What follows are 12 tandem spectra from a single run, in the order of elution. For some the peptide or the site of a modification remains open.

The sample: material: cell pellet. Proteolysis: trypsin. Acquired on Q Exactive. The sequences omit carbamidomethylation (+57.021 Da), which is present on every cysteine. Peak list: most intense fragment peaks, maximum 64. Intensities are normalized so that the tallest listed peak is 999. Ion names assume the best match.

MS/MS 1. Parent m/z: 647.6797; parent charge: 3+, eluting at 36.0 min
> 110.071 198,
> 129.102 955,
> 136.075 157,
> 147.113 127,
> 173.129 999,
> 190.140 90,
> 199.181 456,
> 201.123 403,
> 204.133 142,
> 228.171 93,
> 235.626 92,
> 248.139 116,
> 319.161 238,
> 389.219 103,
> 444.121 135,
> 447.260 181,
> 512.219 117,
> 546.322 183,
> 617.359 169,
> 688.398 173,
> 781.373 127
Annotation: 147.11 y1, 204.13 y2, 319.16 y3, 447.26 y4, 546.32 y5, 617.36 y6, 688.40 y7, 129.10 y1-18, 199.18 a2, 110.07 H immonium
Putative peptide: IITCHLGNGSSLAAVKDGK
ID confidence: 90%
Next best: none in contention
Mods: only the fixed ones
Chemical formula: C82H141N25O27S
Protein: Acetate kinase (ackA, A0A0B7H073)
Residues: 203-221
Neutral mass: 1940.017 Da

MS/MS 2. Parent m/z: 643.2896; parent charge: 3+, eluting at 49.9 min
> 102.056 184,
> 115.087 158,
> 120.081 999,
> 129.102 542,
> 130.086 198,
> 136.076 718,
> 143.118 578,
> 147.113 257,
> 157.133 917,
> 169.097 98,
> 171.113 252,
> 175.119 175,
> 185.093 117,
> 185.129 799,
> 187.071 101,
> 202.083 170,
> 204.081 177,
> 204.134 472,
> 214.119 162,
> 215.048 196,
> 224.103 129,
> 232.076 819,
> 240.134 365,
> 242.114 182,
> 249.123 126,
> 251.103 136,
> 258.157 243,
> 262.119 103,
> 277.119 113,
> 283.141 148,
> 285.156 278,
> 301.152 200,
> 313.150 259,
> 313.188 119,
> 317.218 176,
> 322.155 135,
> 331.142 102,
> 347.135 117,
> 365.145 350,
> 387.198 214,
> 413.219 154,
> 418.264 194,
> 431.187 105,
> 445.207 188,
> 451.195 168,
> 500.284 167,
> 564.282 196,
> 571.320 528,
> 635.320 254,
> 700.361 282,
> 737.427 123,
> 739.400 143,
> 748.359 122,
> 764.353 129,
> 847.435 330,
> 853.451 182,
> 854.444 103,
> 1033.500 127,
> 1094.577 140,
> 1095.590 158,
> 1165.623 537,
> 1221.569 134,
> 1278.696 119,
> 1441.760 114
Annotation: 175.12 y1, 322.16 y2, 451.20 y3, 564.28 y4, 635.32 y5, 764.35 y6, 232.08 b2, 331.14 b3, 258.16 y2-64, 387.20 y3-64, 500.28 y4-64, 571.32 y5-64, 700.36 y6-64, 847.44 y7-64, 1033.50 y9-64, 1221.57 y11-64, 204.08 a2, 102.06 E immonium, 120.08 F immonium
Putative peptide: ACVPSGASTGEFEALEM(ox)R
ID confidence: 90%
Next best: none in contention
Mods: oxidation on M17
Chemical formula: C79H126N22O30S2
Neutral mass: 1926.847 Da
Likely co-fragmented peptide: LAVNSYIAGGKDGYVTLGK, 3+, precursor 642.68. Ions: 147.11 y1, 185.13 b2, 204.13 y2, 317.22 y3, 418.26 y4, 1094.58 y11, 1165.62 y12, 1441.76 y14

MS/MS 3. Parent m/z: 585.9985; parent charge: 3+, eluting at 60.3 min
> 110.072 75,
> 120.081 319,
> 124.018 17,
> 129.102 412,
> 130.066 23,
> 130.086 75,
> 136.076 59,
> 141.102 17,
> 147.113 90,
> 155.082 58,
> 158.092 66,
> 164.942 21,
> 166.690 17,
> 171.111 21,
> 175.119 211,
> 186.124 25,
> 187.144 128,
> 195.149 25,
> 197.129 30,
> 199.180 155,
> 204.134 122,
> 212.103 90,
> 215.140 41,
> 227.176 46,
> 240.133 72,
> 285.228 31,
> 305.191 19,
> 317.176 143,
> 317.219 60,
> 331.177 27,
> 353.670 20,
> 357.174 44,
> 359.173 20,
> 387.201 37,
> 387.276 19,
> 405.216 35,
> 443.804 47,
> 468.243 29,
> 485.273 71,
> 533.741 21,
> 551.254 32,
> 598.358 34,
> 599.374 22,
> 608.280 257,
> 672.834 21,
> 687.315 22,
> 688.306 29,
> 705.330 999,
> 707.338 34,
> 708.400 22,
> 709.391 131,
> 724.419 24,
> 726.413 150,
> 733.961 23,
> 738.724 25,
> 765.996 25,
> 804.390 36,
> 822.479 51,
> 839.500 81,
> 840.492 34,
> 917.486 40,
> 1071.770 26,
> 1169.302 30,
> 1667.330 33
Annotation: 175.12 y1, 551.25 y5, 608.28 y6, 705.33 y7, 804.39 y8, 917.49 y9, 485.27 b4, 726.41 b7, 839.50 b8, 158.09 y1-17, 687.32 y7-18, 688.31 y7-17, 468.24 b4-17, 708.40 b7-18, 709.39 b7-17, 822.48 b8-17, 155.08 PG internal, 171.11 VA internal, 197.13 VP internal, 199.18 II-28 internal, 212.10 PGG internal, 227.18 II internal, 357.17 DVAA internal, 359.17 PGGF internal, 120.08 F immonium
Putative peptide: QLKDVAAIIVPGGFGDR
ID confidence: 99%
Next best: none in contention
Mods: none
Chemical formula: C79H130N22O23
Protein: CTP synthase (pyrG, A0A0B7GX09)
Residues: 344-360
Neutral mass: 1754.974 Da

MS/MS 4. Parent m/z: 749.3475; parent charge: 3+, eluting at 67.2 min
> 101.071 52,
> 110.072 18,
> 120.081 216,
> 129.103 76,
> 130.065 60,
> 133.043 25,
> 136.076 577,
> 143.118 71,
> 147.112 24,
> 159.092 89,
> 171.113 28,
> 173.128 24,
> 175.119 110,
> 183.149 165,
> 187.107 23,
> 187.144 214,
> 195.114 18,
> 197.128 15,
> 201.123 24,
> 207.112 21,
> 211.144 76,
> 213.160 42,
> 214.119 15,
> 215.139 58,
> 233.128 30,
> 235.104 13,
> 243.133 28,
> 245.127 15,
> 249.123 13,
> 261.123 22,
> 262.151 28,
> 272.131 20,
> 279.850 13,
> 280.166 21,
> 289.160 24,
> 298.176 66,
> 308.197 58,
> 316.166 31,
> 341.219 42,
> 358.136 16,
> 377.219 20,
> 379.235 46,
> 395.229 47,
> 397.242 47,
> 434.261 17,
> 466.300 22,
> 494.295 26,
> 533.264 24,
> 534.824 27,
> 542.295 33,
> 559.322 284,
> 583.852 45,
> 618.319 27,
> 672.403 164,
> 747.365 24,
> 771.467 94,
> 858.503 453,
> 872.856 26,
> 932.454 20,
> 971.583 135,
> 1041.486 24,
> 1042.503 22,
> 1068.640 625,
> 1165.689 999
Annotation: 175.12 y1, 289.16 y2, 618.32 y5, 747.37 y6, 1041.49 y8, 215.14 b2, 272.13 y2-17, 197.13 b2-18, 187.14 a2, 120.08 F immonium, 133.04 C(cam) immonium, 159.09 W immonium
Putative peptide: TLCTDKNWADFFEETVNR
ID confidence: 55%
Next best: none in contention
Neutral mass: 2245.021 Da
Likely co-fragmented peptide: GIYPPISVLPSLSR, 2+, precursor 749.94. Ions: 171.11 b2, 262.15 y2, 559.32 y5, 672.40 y6, 771.47 y7, 858.50 y8, 971.58 y9, 1068.64 y10, 1165.69 y11

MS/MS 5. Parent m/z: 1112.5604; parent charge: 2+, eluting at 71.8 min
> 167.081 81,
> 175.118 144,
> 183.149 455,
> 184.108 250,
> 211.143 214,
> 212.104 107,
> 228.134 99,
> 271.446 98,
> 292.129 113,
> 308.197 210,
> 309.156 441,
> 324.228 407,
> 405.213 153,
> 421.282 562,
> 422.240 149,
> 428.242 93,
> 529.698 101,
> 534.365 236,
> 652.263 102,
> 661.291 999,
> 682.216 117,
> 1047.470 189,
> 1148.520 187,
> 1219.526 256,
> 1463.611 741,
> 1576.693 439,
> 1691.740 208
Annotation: 175.12 y1, 661.29 y5, 1047.47 y9, 1148.52 y10, 212.10 b2, 309.16 b3, 422.24 b4, 292.13 b3-17, 405.21 b4-17, 184.11 a2, 183.15 PI-28 internal, 211.14 PI internal, 308.20 PPI internal, 324.23 PIL internal, 421.28 PPIL internal, 534.37 PPILI internal
Putative peptide: NPPILILDEATSALDNENER
ID confidence: 90%
Next best: none in contention
Mods: none
Chemical formula: C94H154N26O36
Neutral mass: 2223.106 Da

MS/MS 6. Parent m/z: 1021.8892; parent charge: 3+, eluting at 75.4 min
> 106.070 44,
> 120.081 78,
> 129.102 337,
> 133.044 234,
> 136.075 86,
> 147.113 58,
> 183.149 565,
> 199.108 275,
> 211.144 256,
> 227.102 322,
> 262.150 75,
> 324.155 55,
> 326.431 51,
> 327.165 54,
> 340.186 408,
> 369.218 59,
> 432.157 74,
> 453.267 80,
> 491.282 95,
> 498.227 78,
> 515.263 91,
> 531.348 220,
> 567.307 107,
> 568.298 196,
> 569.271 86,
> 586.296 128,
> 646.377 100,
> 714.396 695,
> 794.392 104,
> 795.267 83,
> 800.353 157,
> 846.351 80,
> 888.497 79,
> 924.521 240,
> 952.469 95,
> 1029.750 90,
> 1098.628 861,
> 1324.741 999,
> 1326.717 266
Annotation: 147.11 y1, 531.35 y5, 646.38 y6, 888.50 y8, 1098.63 y10, 1324.74 y12, 714.40 b7, 924.52 b9, 491.28 b10^2+, 129.10 y1-18, 183.15 PI-28 internal, 199.11 PE-28 internal, 211.14 PI internal, 227.10 PE internal, 324.16 PEP internal, 340.19 IPE internal, 432.16 CVGD internal, 515.26 PFNGV internal, 568.30 PIELD internal, 586.30 PFNGVA internal, 120.08 F immonium, 133.04 C(cam) immonium
Putative peptide: KPFNGVAPIGTCVGDLIPEPIELDTGIIK
ID confidence: 90%
Next best: none in contention
Mods: only the fixed ones
Chemical formula: C139H227N33O42S
Protein: Ion-translocating oxidoreductase complex subunit C (rnfC, A0A0B7GX01)
Residues: 304-332
Neutral mass: 3062.646 Da

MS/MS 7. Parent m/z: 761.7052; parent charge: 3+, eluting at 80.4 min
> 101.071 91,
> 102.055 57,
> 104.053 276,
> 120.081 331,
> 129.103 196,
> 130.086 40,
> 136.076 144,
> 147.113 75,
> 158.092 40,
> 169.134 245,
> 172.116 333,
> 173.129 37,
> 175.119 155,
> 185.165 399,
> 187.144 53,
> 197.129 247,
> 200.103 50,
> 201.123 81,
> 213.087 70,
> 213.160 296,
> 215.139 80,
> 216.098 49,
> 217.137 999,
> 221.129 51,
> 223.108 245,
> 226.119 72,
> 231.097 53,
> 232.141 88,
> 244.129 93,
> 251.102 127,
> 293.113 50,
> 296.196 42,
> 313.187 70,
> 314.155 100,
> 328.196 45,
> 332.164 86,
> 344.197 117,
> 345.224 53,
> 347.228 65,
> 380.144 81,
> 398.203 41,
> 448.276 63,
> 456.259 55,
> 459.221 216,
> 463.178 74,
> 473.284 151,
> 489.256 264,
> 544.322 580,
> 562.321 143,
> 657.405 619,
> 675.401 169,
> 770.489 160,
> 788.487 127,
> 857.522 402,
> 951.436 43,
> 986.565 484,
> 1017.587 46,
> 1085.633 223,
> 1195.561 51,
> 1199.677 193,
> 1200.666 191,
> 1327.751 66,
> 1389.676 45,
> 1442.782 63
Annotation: 175.12 y1, 1195.56 y11, 1389.68 y13, 158.09 y1-17, 101.07 Q immonium, 104.05 M immonium, 120.08 F immonium
Putative peptide: SDVFFQAVPPSIMSALSDTDR
ID confidence: 60%
Next best: none in contention
Neutral mass: 2282.094 Da
Likely co-fragmented peptide: MLSYETLDKNVESIIAQLGR, 3+, precursor 760.74. Ions: 232.14 y2, 332.16 b3, 345.22 y3, 473.28 y4, 544.32 y5, 657.41 y6, 770.49 y7, 857.52 y8, 986.57 y9, 1085.63 y10, 1199.68 y11

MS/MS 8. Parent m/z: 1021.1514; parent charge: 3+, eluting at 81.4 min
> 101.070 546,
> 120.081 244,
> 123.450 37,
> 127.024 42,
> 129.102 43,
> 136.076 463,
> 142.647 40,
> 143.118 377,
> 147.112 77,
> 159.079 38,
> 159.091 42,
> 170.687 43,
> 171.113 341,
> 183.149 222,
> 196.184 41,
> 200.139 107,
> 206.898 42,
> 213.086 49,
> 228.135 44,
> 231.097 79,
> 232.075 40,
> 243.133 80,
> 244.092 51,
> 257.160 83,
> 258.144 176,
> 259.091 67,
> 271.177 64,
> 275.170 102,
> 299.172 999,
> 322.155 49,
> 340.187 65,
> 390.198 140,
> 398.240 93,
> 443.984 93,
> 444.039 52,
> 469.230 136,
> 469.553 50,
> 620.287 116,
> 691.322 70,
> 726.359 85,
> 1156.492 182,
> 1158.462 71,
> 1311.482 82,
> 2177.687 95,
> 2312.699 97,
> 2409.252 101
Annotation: 147.11 y1, 275.17 y2, 390.20 y3, 620.29 y5, 691.32 y6, 1156.49 y10, 171.11 b2, 299.17 b3, 398.24 b4, 129.10 y1-18, 257.16 y2-18, 258.14 y2-17, 143.12 a2, 271.18 a3, 200.14 QV-28 internal, 213.09 ET-18 internal, 228.14 QV internal, 231.10 ET internal, 232.08 AC internal, 243.13 IE internal, 244.09 DQ internal, 259.09 EE internal, 340.19 PIE internal, 469.23 PIEE internal, 101.07 Q immonium, 120.08 F immonium, 136.08 Y immonium
Putative peptide: GIQVPIEESLGIETEYFSACFATEDQK
ID confidence: 90%
Next best: none in contention
Mods: only the fixed ones
Chemical formula: C135H205N31O48S
Protein: 3-hydroxybutyryl-CoA dehydratase (crt, A0A0B7GTK2)
Residues: 215-241
Neutral mass: 3060.432 Da

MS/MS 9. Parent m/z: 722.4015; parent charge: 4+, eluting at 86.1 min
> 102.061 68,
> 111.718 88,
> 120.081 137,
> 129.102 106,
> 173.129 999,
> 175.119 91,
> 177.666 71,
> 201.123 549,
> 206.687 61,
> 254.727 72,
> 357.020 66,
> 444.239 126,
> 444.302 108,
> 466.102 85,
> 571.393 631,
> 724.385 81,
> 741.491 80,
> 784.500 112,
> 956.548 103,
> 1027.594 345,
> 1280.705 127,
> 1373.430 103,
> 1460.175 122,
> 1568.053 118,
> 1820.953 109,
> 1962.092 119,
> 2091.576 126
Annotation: 175.12 y1, 571.39 y5, 784.50 y7, 956.55 y9, 1027.59 y10, 201.12 b2, 173.13 a2, 120.08 F immonium
Putative peptide: TVVTGIEMFNKLLDQGIAGDNVGLLLR
ID confidence: 60%
Next best: none in contention
Neutral mass: 2885.577 Da

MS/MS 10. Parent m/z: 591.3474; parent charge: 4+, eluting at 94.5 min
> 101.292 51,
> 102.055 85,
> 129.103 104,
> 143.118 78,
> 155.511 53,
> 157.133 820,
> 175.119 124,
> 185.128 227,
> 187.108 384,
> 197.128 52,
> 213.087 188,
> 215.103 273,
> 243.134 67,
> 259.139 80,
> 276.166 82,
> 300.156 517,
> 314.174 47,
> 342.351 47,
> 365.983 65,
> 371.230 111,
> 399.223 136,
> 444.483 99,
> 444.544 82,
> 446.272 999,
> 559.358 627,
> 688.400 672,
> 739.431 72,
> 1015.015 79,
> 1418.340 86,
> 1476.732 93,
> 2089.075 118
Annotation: 175.12 y1, 276.17 y2, 446.27 y4, 559.36 y5, 688.40 y6, 185.13 b2, 300.16 b3, 399.22 b4, 259.14 y2-17, 157.13 a2, 371.23 a4, 187.11 DV-28 internal, 197.13 VP internal, 213.09 PD internal, 215.10 DV internal, 243.13 IE internal, 314.17 DVV internal, 102.06 E immonium
Putative peptide: AIDVVPDPLKTLDALIELGITR
ID confidence: 90%
Next best: none in contention
Mods: none
Chemical formula: C107H184N26O33
Protein: PF03932 family protein CutC (cutC, A0A0B7GXN4)
Residues: 125-146
Neutral mass: 2361.360 Da

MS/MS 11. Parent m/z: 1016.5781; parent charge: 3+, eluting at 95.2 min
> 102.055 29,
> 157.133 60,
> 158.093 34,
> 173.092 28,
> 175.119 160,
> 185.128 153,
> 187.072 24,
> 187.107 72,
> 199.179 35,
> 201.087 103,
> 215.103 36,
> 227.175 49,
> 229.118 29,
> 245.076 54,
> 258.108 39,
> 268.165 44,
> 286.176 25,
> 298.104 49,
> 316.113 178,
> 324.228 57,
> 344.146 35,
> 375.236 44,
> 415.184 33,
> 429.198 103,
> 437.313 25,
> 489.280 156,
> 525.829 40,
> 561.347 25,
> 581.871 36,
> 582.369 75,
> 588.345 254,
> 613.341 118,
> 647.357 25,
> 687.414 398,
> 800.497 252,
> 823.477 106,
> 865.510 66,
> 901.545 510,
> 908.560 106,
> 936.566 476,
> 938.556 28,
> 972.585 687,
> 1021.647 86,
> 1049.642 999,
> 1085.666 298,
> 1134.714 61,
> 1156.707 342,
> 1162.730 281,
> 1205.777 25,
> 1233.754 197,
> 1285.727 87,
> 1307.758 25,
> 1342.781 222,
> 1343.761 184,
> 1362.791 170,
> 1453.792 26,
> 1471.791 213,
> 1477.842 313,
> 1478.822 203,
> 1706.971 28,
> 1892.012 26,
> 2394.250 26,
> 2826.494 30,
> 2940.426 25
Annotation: 175.12 y1, 375.24 y3, 489.28 y4, 588.35 y5, 687.41 y6, 800.50 y7, 901.55 y8, 972.59 y9, 1085.67 y10, 1156.71 y11, 1285.73 y12, 1342.78 y13, 1471.79 y14, 185.13 b2, 613.34 b6, 823.48 b8, 936.57 b9, 1049.64 b10, 1162.73 b11, 581.87 b11^2+, 1233.75 b12, 1362.79 b13, 1477.84 b14, 1892.01 b18, 158.09 y1-17, 1453.79 y14-18, 157.13 a2, 908.56 a9, 1021.65 a10, 1205.78 a12, 173.09 AT internal, 187.07 EG internal, 187.11 DV-28 internal, 199.18 LL-28 internal, 201.09 AE internal, 215.10 DV internal, 227.18 LL internal, 229.12 VE internal, 245.08 ED internal, 258.11 GEA internal, 268.17 LAT-18 internal, 286.18 LAT internal, 298.10 AED-18 internal, 316.11 AED internal, 324.23 PLL internal, 344.15 EDV internal, 415.18 AEDV internal, 429.20 IAED internal, 437.31 PLLI internal, 102.06 E immonium
Putative peptide: IAQSGRPLLIIAEDVEGEALATLVVNSLR
ID confidence: 99%
Next best: none in contention
Mods: none
Chemical formula: C134H231N37O43
Protein: Chaperonin GroEL (groL, A0A0B7GQ81)
Residues: 239-267
Neutral mass: 3046.712 Da

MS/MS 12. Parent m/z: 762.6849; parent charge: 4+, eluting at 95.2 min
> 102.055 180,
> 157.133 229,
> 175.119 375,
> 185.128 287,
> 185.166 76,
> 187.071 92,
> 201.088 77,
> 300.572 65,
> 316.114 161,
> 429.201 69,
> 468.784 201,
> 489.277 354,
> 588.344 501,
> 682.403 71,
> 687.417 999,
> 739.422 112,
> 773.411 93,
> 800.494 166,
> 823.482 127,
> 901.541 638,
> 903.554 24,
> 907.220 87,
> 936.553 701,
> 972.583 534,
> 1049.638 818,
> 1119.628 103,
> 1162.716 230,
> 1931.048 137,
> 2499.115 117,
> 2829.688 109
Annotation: 175.12 y1, 489.28 y4, 588.34 y5, 687.42 y6, 800.49 y7, 901.54 y8, 972.58 y9, 185.13 b2, 823.48 b8, 936.55 b9, 468.78 b9^2+, 1049.64 b10, 1162.72 b11, 739.42 b14^2+, 157.13 a2, 187.07 EG internal, 201.09 AE internal, 316.11 AED internal, 102.06 E immonium
Putative peptide: IAQSGRPLLIIAEDVEGEALATLVVNSLR
ID confidence: 90%
Next best: none in contention
Mods: none
Chemical formula: C134H231N37O43
Protein: Chaperonin GroEL (groL, A0A0B7GQ81)
Residues: 239-267
Neutral mass: 3046.710 Da